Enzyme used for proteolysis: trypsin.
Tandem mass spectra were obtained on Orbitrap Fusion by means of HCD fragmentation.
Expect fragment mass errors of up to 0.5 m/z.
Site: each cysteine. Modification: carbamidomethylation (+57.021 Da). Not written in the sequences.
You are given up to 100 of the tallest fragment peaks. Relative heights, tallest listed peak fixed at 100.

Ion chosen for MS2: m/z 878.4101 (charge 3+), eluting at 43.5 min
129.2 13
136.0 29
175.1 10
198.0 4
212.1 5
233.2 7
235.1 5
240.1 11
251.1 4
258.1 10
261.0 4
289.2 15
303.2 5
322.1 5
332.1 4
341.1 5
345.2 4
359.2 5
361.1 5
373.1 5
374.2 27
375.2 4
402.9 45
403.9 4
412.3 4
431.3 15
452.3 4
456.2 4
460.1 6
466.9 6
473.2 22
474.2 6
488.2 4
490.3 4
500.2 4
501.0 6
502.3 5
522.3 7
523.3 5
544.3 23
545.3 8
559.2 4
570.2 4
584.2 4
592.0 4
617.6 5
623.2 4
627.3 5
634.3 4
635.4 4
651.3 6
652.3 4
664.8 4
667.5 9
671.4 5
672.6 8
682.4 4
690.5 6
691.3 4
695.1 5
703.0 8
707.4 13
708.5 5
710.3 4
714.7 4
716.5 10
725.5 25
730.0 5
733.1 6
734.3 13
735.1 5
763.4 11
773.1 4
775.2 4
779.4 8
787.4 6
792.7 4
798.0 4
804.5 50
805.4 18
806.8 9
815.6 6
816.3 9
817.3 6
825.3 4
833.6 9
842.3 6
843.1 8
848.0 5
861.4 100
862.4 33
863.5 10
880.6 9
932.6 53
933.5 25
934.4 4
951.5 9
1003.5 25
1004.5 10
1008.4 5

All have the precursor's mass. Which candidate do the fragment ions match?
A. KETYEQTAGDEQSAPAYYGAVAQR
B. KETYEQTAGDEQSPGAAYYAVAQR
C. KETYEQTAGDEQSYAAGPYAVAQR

Choose C, KETYEQTAGDEQSYAAGPYAVAQR. Matched b and y fragment ions: 21 for A, 21 for B and 30 for C.

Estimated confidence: very strong, 99%
Assigned peaks: y8 (861.4), y9 (932.6), y7 (804.5), y7^2 (402.9), y8 iso1 (862.4), Imm-Y (136.0), y3 (374.2), y10 (1003.5), b13-H2O^2 (725.5), y9 iso1 (933.5), y5 (544.3), y4 (473.2), y7 iso1 (805.4), y8^2 (431.3), y6 (707.4), b13^2 (734.3), b2-H2O (240.1), y1 (175.1), y10 iso1 (1004.5), b2 (258.1), b8 (951.5), b14^2 (816.3), y5 iso1 (545.3), b6 (779.4), b4 (522.3), y4 iso1 (474.2), b5 (651.3), y7-NH3 (787.4), b3 (359.2), y2 (303.2), b9 (1008.4), y6 iso1 (708.5), b5-NH3 (634.3), y3 iso1 (375.2)